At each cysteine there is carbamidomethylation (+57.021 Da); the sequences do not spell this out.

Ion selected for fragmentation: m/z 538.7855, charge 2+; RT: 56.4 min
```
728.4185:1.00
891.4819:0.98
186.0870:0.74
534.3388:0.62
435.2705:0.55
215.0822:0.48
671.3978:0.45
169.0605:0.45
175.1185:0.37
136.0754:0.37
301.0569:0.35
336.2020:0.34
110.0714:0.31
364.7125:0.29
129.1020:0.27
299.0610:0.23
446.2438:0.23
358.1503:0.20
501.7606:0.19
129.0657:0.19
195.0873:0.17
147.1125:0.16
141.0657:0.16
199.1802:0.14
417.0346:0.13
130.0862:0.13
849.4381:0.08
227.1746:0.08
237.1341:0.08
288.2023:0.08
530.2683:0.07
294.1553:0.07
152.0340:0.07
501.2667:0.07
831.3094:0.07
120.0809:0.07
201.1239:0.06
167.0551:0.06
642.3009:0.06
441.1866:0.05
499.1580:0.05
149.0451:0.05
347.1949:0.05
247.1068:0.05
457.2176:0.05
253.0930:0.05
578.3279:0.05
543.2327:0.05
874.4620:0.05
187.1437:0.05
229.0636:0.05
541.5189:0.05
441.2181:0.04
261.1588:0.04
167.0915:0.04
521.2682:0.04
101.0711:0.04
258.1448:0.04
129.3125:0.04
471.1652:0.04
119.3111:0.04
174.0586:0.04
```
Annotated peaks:
ion	m/z
Q immonium	101.0711
H immonium	110.0714
F immonium	120.0809
Y immonium	136.0754
internal GH-CO	167.0915
b2-NH3	169.0605
y1	175.1185
b2	186.0870
internal GH	195.0873
internal HV	237.1341
internal FI	261.1588
y2	288.2023
internal GHV	294.1553
y5^2+	336.2020
internal YGH	358.1503
y6^2+	364.7125
y3	435.2705
y7^2+	446.2438
internal YGHV	457.2176
y8-NH3^2+	501.7606
precursor-NH3^2+	530.2683
y4	534.3388
b5	543.2327
b6	642.3009
y5	671.3978
y6	728.4185
y7-NH3	874.4620
y7	891.4819
Likeliest peptide: GQYGHVFIR, probability 0.99
PTMs: none
Formula: C50H73N15O12
Calculated monoisotopic mass: 1075.5563 Da
Mass error: +0.1 ppm
Bonds covered: 7 of 8
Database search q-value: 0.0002
Protein match: Elongation factor G (fusA, B9L7K0)
Protein positions: 505-513
Neutral mass: 1075.556 Da

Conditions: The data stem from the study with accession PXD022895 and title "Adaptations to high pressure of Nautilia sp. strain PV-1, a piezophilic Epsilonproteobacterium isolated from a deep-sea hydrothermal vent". Derived from Nautilia sp. PV-1. Conditions of this sample: strain: PV-1; material: cells; genome: NZ_CP026530. Protein cleavage by trypsin. Recorded on Q Exactive HF.